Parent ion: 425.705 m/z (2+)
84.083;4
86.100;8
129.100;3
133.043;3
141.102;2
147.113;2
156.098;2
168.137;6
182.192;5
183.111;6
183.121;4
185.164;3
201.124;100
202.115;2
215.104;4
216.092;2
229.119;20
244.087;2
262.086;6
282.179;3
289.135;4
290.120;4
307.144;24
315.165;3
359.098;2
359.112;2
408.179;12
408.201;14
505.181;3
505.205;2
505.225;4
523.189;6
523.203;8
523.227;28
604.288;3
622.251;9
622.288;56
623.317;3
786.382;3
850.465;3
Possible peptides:
1. DLVDTC(cam)K (confidence 99%)
Calculated monoisotopic mass: 849.3902 Da
Matched intensity: 61%
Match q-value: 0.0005
Measured neutral mass: 849.395 Da
Order not shown by the fragments: D1-L2, V3-T5
Fragment assignments: 84.083 [Imm-K-17], 129.100 [y(1)-18], 133.043 [Imm-C(cam)], 147.113 [y(1)], 201.124 [a(2)], 215.104 [int(VD)], 229.119 [b(2)], 262.086 [int(TC(cam))], 289.135 [y(2)-18], 290.120 [y(2)-17], 307.144 [y(2)], 505.205 [y(4)-18], 622.288 [y(5)]

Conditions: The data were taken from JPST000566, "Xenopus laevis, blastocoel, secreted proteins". Organism: Xenopus laevis. Proteolysis: trypsin.